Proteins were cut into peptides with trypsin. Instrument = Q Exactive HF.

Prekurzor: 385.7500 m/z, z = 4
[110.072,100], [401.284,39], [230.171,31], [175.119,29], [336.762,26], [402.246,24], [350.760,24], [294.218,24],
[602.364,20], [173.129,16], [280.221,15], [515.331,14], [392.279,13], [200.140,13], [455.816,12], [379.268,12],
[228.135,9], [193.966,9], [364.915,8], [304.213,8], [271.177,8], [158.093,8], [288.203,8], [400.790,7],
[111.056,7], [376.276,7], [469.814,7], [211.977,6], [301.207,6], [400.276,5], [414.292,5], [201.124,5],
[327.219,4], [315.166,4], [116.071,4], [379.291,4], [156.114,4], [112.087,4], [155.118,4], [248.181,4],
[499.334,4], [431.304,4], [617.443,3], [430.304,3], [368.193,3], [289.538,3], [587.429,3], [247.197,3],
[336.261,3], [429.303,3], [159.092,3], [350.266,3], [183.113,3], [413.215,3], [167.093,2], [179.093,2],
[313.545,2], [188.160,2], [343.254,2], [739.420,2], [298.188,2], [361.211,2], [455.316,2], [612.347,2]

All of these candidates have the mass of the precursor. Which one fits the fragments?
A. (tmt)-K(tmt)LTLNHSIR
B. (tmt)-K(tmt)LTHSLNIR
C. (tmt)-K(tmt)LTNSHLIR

Best fit: B

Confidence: almost certain
Fragment ions: 110.072 (imm(H)), 112.087 (imm(R-NH3)), 158.093 (y1-NH3), 173.129 (SL-CO internal), 175.119 (y1), 183.113 (SL-H2O internal), 200.140 (LN-CO internal), 201.124 (SL internal), 228.135 (LN internal), 230.171 (whole tag), 271.177 (y2-NH3), 288.203 (y2), 294.218 (b1 2+), 313.545 (b4 3+), 315.166 (SLN internal), 350.760 (b2 2+), 361.211 (y6-H2O 2+), 392.279 (b3-H2O 2+), 401.284 (b3 2+), 402.246 (y3), 469.814 (b4 2+), 515.331 (y4), 587.429 (b1), 602.364 (y5), 739.420 (y6)